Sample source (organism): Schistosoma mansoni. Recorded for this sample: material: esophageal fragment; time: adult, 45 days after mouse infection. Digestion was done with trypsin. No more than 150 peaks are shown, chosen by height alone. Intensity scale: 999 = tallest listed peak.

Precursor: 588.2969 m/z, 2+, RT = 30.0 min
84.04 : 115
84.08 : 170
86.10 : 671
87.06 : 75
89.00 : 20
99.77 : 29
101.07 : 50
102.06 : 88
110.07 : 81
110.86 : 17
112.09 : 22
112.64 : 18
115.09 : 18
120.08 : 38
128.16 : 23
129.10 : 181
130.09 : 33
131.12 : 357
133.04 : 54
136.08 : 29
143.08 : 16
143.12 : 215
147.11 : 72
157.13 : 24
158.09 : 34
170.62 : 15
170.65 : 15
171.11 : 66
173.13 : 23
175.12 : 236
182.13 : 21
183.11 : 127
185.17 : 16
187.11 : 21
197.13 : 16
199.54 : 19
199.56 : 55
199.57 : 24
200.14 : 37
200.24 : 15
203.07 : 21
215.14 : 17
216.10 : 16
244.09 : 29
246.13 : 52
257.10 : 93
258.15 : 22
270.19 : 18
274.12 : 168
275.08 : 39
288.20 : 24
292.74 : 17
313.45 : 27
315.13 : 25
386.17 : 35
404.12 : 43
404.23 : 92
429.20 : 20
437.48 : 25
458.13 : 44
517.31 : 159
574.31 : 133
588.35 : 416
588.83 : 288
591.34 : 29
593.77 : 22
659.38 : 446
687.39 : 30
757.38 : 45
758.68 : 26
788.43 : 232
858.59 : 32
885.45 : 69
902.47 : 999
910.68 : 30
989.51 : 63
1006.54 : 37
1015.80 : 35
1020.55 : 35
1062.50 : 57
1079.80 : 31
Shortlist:
1) LC(+57.02)NEAALSAAR | 99%
Modified residues: carbamidomethylation on C2
Mass error: +2.4 ppm
Intensity explained: 53%
Backbone bonds with an ion: 7 of 10
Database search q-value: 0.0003
Ions assigned: imm(E-H2O) (84.04), imm(L/I) (86.10), imm(N) (87.06), imm(E) (102.06), imm(R-NH3) (112.09), int AA-CO (115.09), imm(C(cam)) (133.04), int AA (143.08), y1-NH3 (158.09), y1 (175.12), int NE-CO (216.10), int NE (244.09), a2 (246.13), b2 (274.12), int C(+57.02)N (275.08), int NEA (315.13), int NEAA (386.17), int C(+57.02)NE (404.12), y4 (404.23), y5 (517.31), y7 (659.38), y8 (788.43), y9-NH3 (885.45), y9 (902.47), y10 (1062.50)